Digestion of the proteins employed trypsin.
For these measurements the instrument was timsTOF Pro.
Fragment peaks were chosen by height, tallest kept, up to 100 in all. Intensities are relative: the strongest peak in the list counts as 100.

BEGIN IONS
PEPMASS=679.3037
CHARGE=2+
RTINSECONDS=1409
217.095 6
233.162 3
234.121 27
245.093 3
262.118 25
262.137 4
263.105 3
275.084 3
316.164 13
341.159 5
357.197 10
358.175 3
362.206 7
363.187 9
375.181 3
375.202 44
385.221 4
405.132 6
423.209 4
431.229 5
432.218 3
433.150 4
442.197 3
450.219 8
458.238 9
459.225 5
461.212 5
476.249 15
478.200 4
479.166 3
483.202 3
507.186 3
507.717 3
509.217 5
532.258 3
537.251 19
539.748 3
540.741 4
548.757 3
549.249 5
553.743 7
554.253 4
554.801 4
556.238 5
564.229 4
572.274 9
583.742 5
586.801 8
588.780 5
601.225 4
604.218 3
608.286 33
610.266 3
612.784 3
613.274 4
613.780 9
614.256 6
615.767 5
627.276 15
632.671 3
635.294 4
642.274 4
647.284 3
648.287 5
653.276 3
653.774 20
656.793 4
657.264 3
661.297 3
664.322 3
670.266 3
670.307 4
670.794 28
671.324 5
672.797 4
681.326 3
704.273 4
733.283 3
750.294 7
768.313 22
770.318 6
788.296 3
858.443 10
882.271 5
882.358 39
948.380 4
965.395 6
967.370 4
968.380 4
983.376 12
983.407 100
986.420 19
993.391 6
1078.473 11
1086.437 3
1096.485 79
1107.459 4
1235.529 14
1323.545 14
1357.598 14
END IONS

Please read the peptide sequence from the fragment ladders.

Neutral mass 1356.593 Da (precursor m/z 679.3037, 2+).

The y series goes from the C-terminus, and its starting value is water plus a proton (19.018):
y2 262.137: +243.119 = a gap that may be D + K, or G + W, or R + S (this step gives no order)
y3 363.187: +101.050 = T
y4 450.219: +87.032 = S
y5 537.251: +87.032 = S
y6 608.286: +71.035 = A
y7 768.313: +160.027 = C(+57.02)
y8 882.358: +114.045 = N
y9 983.407: +101.049 = T
Final y -> MH+: 374.19 = a stretch of undetermined residues

For the b series, read from the N-terminus and start from a proton (1.007):
b2 262.118: +261.111 = a gap that may be F + N (this step gives no order)
b3 375.202: +113.084 = L/I
b4 476.249: +101.047 = T
b 1096.485: +620.236 = a stretch of undetermined residues
Delta (MH+ - H2O - last b): 243.10 = a gap that may be D + K, or D + Q, or E + N, or G + W (this step gives no order)

Combined: (261.111 Da)LTNC[+57.0215]ASST(243.119 Da). These steps give only the mass of each gap. Any L could be I.

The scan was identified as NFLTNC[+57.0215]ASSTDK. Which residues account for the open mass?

- NF: calculated 261.111, observed 261.111
- DK: calculated 243.122, observed 243.119
The whole peptide comes to 1356.598 Da, against 1356.593 measured.

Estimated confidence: 0.99
Fragment annotation: 983.407: y9; 1096.485: b10; 375.202: b3; 882.358: y8; 608.286: y6; 670.794: precursor-NH3++; 234.121: a2; 262.118: b2; 768.313: y7; 537.251: y5; 476.249: b4; 1357.598: precursor; 1078.473: b10-H2O; 357.197: b3-H2O; 613.780: y11-NH3++; 458.238: b4-H2O; 572.274: b5-H2O; 363.187: y3; 450.219: y4; 362.206: FLT internal; 965.395: y9-H2O; 459.225: b4-NH3; 670.307: precursor-H2O++; 262.137: y2; 433.150: NC[+57.0215]AS internal; 613.274: y11-H2O++; 358.175: b3-NH3; 539.748: y10-H2O++; 548.757: y10++; 483.202: y9-H2O++; 245.093: b2-NH3